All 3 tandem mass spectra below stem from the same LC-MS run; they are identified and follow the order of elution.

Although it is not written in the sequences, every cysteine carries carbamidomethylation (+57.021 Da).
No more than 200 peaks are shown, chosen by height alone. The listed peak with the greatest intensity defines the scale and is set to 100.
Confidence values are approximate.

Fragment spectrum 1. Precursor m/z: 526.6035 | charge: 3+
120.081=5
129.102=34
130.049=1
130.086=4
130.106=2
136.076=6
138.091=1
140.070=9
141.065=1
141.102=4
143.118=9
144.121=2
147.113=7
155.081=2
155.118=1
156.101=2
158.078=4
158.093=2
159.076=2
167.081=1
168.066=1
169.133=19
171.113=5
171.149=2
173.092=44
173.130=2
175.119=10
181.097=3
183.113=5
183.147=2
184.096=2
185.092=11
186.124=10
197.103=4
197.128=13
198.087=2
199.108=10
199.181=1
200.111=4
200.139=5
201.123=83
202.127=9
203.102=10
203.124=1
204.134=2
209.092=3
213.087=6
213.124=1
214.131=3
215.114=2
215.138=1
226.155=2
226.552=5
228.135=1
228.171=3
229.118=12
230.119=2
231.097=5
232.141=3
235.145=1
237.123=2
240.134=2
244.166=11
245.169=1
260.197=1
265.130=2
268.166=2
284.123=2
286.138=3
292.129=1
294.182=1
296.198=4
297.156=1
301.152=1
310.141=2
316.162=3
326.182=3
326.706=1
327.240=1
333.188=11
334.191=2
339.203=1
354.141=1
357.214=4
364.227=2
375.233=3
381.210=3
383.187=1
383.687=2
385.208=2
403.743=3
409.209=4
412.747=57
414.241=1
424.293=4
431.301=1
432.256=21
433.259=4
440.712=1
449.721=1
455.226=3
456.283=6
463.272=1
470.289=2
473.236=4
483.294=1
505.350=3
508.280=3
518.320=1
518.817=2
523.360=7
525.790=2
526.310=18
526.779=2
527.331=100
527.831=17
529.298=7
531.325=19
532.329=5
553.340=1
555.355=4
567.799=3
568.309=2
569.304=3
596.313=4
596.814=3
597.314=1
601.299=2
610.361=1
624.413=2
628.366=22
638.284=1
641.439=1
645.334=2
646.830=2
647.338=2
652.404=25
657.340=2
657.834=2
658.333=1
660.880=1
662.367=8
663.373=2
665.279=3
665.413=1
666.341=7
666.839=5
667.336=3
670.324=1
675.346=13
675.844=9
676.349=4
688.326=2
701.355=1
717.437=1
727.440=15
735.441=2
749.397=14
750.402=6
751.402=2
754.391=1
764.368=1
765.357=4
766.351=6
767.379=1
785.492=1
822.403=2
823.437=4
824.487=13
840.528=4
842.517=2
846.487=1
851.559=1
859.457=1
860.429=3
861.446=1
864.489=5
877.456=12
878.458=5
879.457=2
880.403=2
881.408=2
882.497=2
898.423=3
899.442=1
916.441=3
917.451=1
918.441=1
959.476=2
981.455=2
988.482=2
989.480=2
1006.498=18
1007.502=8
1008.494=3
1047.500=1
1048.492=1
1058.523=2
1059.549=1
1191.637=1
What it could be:
#1 DLGTGKEQSMVVTGR [very strong, 99%]
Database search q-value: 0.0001
Residues whose order the peaks leave open: D1-L2
Identified fragments: y1-NH3 at 158.093 | y1 at 175.119 | a2 at 201.123 | a2 isotope at 202.127 | y2-H2O at 214.131 | y2-NH3 at 215.114 | b2 at 229.118 | b2 isotope at 230.119 | y2 at 232.141 | b3 at 286.138 | y3-NH3 at 316.162 | y3 at 333.188 | y3 isotope at 334.191 | int. VVTG at 357.214 | y4 at 432.256 | y4 isotope at 433.259 | b9-H2O 2+ at 449.721 | int. KEQS at 473.236 | y5 at 531.325 | y5 isotope at 532.329 | y10 2+ at 567.799 | y11 2+ at 596.313 | y11 2+ isotope at 596.814 | y11 2+ 2nd isotope at 597.314 | y6-NH3 at 645.334 | y12 2+ at 646.830 | y12 2+ isotope at 647.338 | y6 at 662.367 | y6 isotope at 663.373 | y13-H2O 2+ at 666.341 | y13-H2O 2+ isotope at 666.839 | y13-H2O 2+ 2nd isotope at 667.336 | y13 2+ at 675.346 | y13 2+ isotope at 675.844 | y13 2+ 2nd isotope at 676.349 | y7 at 749.397 | y7 isotope at 750.402 | y7 2nd isotope at 751.402 | y8-NH3 at 860.429 | y8 at 877.456 | y8 isotope at 878.458 | y8 2nd isotope at 879.457 | b9-H2O at 898.423 | b9 at 916.441 | b9 isotope at 917.451 | y9-H2O at 988.482 | y9-NH3 at 989.480 | y9 at 1006.498 | y9 isotope at 1007.502

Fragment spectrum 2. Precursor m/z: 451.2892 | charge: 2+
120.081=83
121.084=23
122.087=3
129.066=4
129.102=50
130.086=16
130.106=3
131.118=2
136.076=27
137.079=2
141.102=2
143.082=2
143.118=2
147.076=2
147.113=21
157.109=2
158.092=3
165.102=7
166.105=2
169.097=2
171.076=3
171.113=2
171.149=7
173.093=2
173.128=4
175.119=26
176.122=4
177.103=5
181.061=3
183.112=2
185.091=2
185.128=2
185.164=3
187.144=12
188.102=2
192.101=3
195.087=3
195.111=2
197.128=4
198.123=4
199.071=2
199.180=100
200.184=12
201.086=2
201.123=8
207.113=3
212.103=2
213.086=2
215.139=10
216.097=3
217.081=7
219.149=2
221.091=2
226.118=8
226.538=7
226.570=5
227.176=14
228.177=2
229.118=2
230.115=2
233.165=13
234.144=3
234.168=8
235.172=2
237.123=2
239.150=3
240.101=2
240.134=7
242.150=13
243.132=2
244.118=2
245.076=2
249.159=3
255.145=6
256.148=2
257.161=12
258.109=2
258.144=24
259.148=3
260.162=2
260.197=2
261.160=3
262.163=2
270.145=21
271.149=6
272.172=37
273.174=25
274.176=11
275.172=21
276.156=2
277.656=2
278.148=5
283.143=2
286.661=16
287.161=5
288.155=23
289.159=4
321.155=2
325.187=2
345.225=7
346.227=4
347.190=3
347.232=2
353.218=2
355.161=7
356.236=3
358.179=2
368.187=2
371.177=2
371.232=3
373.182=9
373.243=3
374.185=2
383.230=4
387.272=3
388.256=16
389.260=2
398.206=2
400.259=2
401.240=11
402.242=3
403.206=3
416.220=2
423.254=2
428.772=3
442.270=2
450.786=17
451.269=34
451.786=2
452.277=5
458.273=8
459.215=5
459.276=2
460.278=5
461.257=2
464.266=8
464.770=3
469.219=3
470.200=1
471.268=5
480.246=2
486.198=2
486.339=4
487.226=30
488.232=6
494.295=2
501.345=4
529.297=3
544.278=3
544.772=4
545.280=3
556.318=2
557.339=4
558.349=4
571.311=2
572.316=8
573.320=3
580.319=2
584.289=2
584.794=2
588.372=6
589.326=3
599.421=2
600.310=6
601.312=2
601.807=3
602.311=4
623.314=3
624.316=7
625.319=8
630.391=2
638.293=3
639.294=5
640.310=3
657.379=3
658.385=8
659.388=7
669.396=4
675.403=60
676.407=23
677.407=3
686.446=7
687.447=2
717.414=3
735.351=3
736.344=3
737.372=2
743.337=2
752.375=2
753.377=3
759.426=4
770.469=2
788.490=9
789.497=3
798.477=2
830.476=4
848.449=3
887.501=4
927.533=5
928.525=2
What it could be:
#1 LISSIIQK [very strong, 99%]
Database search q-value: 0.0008
Residues whose order the peaks leave open: none
Identified fragments: y1-H2O at 129.102 | y1-NH3 at 130.086 | y1-H2O isotope at 130.106 | y1 at 147.113 | a2 at 199.180 | a2 isotope at 200.184 | b2 at 227.176 | b2 isotope at 228.177 | y2-H2O at 257.161 | y2-NH3 at 258.144 | y2-NH3 isotope at 259.148 | int. ISS-H2O at 270.145 | int. ISS-H2O isotope at 271.149 | y2 at 275.172 | int. ISS at 288.155 | int. ISS isotope at 289.159 | y3-NH3 at 371.232 | a4 at 373.243 | b4-H2O at 383.230 | y3 at 388.256 | y3 isotope at 389.260 | b4 at 401.240 | b4 isotope at 402.242 | y4 at 501.345 | y5 at 588.372 | y6 at 675.403 | y6 isotope at 676.407 | y6 2nd isotope at 677.407 | y7 at 788.490 | y7 isotope at 789.497
Another precursor seems to contribute: AGLTVSVPR [z=2] - b2 at 129.066 | y1 at 175.119 | b3 at 242.150 | y2 at 272.172 | b5 at 442.270 | y4 at 458.273 | b6 at 529.297 | y5 at 557.339 | y6 at 658.385

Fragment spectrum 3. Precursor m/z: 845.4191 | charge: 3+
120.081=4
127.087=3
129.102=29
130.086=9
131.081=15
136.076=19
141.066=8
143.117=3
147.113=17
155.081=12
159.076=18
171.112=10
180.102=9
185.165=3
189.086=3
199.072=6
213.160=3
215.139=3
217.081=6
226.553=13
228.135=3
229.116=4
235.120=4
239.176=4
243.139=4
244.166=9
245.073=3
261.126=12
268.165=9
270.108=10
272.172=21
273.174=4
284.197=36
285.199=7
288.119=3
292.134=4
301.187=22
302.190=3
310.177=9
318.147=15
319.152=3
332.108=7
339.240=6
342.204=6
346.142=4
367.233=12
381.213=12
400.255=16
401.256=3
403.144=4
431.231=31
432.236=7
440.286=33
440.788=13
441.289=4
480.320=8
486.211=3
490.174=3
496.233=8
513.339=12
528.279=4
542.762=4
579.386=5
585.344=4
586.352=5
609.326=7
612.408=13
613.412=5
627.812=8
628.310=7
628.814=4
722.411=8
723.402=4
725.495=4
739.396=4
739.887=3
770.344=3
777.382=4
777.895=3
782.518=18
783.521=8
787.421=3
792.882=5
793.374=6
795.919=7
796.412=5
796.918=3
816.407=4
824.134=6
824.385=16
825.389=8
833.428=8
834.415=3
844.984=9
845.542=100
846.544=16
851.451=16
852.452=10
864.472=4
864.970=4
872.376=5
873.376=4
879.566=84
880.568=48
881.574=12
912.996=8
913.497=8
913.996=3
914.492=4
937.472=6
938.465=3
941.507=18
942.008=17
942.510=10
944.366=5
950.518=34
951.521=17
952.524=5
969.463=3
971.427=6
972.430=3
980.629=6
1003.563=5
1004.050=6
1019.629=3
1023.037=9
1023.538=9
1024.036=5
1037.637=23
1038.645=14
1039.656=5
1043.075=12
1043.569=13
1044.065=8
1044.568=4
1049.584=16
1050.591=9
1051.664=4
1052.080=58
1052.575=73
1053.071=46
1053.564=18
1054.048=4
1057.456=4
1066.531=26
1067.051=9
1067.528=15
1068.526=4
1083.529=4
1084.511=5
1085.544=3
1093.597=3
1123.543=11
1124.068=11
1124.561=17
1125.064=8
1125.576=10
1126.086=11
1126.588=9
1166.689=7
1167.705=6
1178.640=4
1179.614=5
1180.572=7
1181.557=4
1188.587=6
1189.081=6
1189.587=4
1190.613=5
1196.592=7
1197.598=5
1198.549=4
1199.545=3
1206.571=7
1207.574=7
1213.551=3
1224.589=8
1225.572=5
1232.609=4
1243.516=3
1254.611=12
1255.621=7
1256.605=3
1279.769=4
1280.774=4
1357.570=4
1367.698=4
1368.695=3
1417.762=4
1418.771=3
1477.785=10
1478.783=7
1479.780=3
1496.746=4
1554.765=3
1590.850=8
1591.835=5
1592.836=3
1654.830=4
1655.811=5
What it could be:
#1 ASEDSYGPHIGENKVVELLDAYK [very strong, 99%]
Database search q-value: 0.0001
Residues whose order the peaks leave open: A1-S2, G11-E12
Identified fragments: y1-H2O at 129.102 | y1-NH3 at 130.086 | a2 at 131.081 | imm. Y at 136.076 | b2-H2O at 141.066 | y1 at 147.113 | b2 at 159.076 | b3-H2O at 270.108 | b3 at 288.119 | y2 at 310.177 | int. YGP at 318.147 | int. YGP isotope at 319.152 | int. SED at 332.108 | int. VEL at 342.204 | y3 at 381.213 | b4 at 403.144 | b5 at 490.174 | y4 at 496.233 | y5 at 609.326 | y6 at 722.411 | y13 2+ at 739.396 | y14-NH3 2+ at 787.421 | y7-H2O at 833.428 | y7-NH3 at 834.415 | y7 at 851.451 | y7 isotope at 852.452 | y15 2+ at 864.472 | y15 2+ isotope at 864.970 | y16 2+ at 912.996 | y16 2+ isotope at 913.497 | y16 2+ 2nd isotope at 913.996 | y16 2+ 3rd isotope at 914.492 | y17 2+ at 941.507 | y17 2+ isotope at 942.008 | y17 2+ 2nd isotope at 942.510 | b9 at 944.366 | y8 at 950.518 | y8 isotope at 951.521 | y8 2nd isotope at 952.524 | y18 2+ at 1023.037 | y18 2+ isotope at 1023.538 | y18 2+ 2nd isotope at 1024.036 | y9 at 1049.584 | y9 isotope at 1050.591 | b10 at 1057.456 | y20 2+ at 1124.068 | y20 2+ isotope at 1124.561 | y20 2+ 2nd isotope at 1125.064 | y21 2+ at 1188.587 | y21 2+ isotope at 1189.081 | y21 2+ 2nd isotope at 1189.587 | b12 at 1243.516 | b13 at 1357.570 | y13 at 1477.785 | y13 isotope at 1478.783 | y13 2nd isotope at 1479.780
Another precursor seems to contribute: LGIM[+15.9949]PPVRDSGDLEGTPGIVIVGPK [z=3] - b2 at 171.112 | y2 at 244.166 | b3 at 284.197 | y3 at 301.187 | y4 at 400.255 | b4 at 431.231 | y5 at 513.339 | y6 at 612.408 | y7 at 725.495 | y8 at 782.518 | y9 at 879.566 | y11 at 1037.637 | b12 at 1254.611 | b13 at 1367.698 | b14 at 1496.746

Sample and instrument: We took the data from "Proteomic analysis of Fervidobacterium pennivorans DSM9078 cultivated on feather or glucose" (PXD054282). Material from Fervidobacterium pennivorans DSM 9078 was analysed. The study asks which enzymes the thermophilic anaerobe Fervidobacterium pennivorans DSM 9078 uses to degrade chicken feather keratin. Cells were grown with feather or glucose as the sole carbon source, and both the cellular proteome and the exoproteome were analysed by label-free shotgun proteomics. The peptides come from proteins digested with trypsin. The mass spectrometer used for acquisition was Orbitrap Exploris 480.